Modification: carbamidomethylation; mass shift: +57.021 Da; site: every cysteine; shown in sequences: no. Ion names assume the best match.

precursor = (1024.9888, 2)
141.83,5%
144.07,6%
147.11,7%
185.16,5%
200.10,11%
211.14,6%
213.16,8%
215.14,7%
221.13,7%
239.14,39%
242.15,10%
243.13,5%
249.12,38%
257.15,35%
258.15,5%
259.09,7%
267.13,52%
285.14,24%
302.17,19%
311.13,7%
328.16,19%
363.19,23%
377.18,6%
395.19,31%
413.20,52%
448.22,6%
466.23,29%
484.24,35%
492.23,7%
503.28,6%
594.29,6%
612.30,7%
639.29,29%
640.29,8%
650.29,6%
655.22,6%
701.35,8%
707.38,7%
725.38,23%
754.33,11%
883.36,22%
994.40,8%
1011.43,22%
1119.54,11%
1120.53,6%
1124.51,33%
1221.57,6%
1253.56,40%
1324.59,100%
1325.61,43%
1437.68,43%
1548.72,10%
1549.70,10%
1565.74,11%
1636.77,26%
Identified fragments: a1+ = 144.07 | y1+ = 147.11 | int. QA = 200.10 | int. EL-CO = 215.14 | int. LQ = 242.15 | int. EL = 243.13 | a2+ = 257.15 | y2-H2O+ = 258.15 | b2-H2O+ = 267.13 | b2+ = 285.14 | int. QAQ = 328.16 | y3+ = 363.19 | b3-H2O+ = 395.19 | b3+ = 413.20 | b4-H2O+ = 466.23 | b4+ = 484.24 | y4+ = 492.23 | b5-H2O+ = 594.29 | b5+ = 612.30 | y5+ = 639.29 | b6-H2O+ = 707.38 | b6+ = 725.38 | y6+ = 754.33 | y7+ = 883.36 | y8-NH3+ = 994.40 | y8+ = 1011.43 | y9+ = 1124.51 | y10+ = 1253.56 | y11+ = 1324.59 | y12+ = 1437.68 | y13-NH3+ = 1548.72 | y13+ = 1565.74 | y14+ = 1636.77
Proposed peptide: (+42.01)-ELQAQIAELQEDFESEK 0.70
Observed mass: 2047.963 Da

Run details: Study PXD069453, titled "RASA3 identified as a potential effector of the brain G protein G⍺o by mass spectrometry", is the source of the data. The sample originates from Mus musculus. Recorded for this sample: material: whole brain lysate immunoprecipitate; treatment: anti-Gαo IP, GDP; dose: 100 µM nucleotide; extract: gel plug in-gel tryptic digest. Digestion: trypsin. For these measurements the instrument was Q Exactive Plus.